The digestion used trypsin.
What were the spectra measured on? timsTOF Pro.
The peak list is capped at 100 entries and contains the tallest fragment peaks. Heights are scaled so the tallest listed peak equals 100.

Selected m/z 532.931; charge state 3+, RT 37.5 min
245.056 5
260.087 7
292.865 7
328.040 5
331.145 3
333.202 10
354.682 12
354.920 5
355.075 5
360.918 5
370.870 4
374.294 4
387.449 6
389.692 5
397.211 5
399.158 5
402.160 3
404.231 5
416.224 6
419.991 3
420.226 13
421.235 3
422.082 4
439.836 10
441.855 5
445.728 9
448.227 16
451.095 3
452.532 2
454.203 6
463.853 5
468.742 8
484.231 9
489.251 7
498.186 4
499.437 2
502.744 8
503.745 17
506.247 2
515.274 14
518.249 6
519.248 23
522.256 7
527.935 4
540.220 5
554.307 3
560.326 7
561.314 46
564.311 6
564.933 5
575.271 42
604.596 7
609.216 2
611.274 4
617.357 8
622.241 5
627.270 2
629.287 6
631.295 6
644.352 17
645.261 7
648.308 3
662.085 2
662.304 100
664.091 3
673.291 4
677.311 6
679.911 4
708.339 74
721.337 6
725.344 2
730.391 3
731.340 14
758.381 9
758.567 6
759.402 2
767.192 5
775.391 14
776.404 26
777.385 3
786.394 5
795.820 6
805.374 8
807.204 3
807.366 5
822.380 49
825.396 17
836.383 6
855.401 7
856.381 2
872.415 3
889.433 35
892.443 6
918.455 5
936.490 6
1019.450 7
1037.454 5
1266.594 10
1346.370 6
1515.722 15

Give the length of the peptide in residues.
Length: 15 residues.

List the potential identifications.
RGFSIM[+15.9949]NLSGDAANK
Confidence: almost certain

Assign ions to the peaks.
260.09 internal SGD, 333.20 a3, 354.68 b6^2, 448.23 b4, 502.74 b9-H2O^2, 518.25 y5, 561.31 b5, 575.27 y6, 662.30 y7, 708.34 b6, 758.38 y8-NH3, 775.39 y8, 805.37 b7-NH3, 822.38 b7, 872.42 y9-NH3, 889.43 y9, 918.46 b8-NH3, 1019.45 y10-NH3

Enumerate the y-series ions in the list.
y5, y6, y7, y8 and y9.

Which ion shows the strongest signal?
Peak m/z 662.304 -> y7: the last 7 residues (SGDAANK), charge 1+.

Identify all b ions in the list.
b4, b5, b6 and b7.

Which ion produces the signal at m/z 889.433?
At m/z 889.433 the ion is y9, which denotes the last 9 residues (NLSGDAANK), charge 1+.